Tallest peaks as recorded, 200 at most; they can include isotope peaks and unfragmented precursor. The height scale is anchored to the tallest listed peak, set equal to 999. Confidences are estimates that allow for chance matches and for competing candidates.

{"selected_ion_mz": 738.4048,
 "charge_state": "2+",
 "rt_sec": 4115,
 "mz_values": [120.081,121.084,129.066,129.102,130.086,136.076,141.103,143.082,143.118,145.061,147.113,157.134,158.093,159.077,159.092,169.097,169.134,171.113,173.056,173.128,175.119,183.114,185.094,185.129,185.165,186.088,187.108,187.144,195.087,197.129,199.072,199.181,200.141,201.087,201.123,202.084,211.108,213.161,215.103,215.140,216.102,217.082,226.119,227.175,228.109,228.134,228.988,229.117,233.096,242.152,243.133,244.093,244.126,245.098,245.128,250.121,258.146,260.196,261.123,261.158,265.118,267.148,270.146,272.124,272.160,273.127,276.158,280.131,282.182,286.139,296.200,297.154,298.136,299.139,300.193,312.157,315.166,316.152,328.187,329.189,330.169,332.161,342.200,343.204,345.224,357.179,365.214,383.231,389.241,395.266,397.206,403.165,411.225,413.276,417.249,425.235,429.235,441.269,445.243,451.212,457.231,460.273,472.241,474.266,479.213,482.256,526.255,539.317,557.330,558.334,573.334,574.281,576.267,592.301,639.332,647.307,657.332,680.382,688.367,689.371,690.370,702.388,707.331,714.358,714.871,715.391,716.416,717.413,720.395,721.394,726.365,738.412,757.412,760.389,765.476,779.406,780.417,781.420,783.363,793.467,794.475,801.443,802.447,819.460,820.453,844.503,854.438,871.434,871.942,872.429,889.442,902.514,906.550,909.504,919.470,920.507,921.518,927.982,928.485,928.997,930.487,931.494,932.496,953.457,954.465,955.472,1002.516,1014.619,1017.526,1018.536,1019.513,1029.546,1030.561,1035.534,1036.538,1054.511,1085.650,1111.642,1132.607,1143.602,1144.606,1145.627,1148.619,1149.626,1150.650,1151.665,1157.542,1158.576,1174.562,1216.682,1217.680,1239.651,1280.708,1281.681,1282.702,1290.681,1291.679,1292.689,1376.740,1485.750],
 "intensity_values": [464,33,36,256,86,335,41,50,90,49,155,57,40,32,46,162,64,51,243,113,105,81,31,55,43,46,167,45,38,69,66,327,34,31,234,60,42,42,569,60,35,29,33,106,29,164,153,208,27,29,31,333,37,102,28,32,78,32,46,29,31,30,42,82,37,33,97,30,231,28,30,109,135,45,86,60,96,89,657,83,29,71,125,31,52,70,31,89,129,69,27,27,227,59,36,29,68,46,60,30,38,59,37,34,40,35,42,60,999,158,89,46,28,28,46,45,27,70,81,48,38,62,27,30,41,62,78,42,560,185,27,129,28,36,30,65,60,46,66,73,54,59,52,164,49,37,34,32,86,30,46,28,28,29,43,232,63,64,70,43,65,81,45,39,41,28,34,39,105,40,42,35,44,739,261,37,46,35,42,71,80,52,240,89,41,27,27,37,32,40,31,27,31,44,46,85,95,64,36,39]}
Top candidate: VDLIDTVYPALEK 99%
PTMs: none; Calculated monoisotopic mass: 1474.7919 Da; Precursor mass error: +2.1 ppm; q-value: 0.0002; Observed mass: 1474.795 Da; Order not shown by the fragments: none
Identified fragments: 557.33 -> y5, 1035.53 -> y9, 328.19 -> b3, 215.10 -> b2, 720.40 -> y6, 136.08 -> Imm-Y, 199.18 -> int. LI-CO, 1036.54 -> y9 isotope, 129.10 -> y1-H2O, 1148.62 -> y10, 201.12 -> int. TV, 920.51 -> y8, 282.18 -> int. PAL, 411.23 -> int. PALE, 229.12 -> int. DL, 721.39 -> y6 isotope, 187.11 -> a2, 819.46 -> y7, 169.10 -> int. PA, 558.33 -> y5 isotope, 147.11 -> y1, 389.24 -> y3, 342.20 -> int. DLI, 173.13 -> int. TV-CO, 227.18 -> int. LI, 1017.53 -> y9-H2O, 276.16 -> y2, 316.15 -> int. DTV, 1149.63 -> y10 isotope, 130.09 -> y1-NH3, 300.19 -> a3, 329.19 -> b3 isotope, 183.11 -> int. TV-H2O, 258.15 -> y2-H2O, 332.16 -> int. YPA, 429.24 -> int. IDTV, 199.07 -> int. DT-H2O, 921.52 -> y8 isotope, 702.39 -> y6-H2O, 539.32 -> y5-H2O, 445.24 -> int. YPAL, 215.14 -> int. LE-CO, 413.28 -> a4, 460.27 -> y4, 801.44 -> y7-H2O, 157.13 -> int. AL-CO, 185.13 -> int. AL, 802.45 -> y7-H2O isotope, 639.33 -> b6-H2O, 261.12 -> int. YP, 441.27 -> b4, 919.47 -> b8, 141.10 -> int. PA-CO, 1018.54 -> y9-H2O isotope, 479.21 -> int. DTVY, 457.23 -> int. DLID, 1376.74 -> y12, 343.20 -> int. DLI isotope, 243.13 -> int. LE, 217.08 -> int. DT

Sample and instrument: Conditions of this sample: organism: Metallosphaera javensis; material: whole cells; treatment: none (host monoculture). Protein cleavage by trypsin. Precursors were fragmented using HCD; instrument: Orbitrap Exploris 480.